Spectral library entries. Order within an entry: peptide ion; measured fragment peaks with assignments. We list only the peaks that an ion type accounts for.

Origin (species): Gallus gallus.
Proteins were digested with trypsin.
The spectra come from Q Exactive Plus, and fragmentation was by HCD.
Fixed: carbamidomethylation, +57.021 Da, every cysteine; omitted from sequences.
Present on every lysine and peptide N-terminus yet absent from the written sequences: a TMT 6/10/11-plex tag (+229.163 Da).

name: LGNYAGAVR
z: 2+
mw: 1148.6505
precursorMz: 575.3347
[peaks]
230.17, 1.000 tag ion
175.12, 0.655 y1
876.47, 0.229 b7
805.44, 0.204 b6
807.41, 0.181 y8
343.25, 0.162 b1
315.26, 0.142 a1
158.09, 0.134 y1-NH3
848.48, 0.131 a7
514.32, 0.119 b3
677.38, 0.106 b4
136.08, 0.099 Y immonium
748.41, 0.099 b5
112.09, 0.069 R-NH3 immonium
730.41, 0.062 b5-H2O
Certainty: high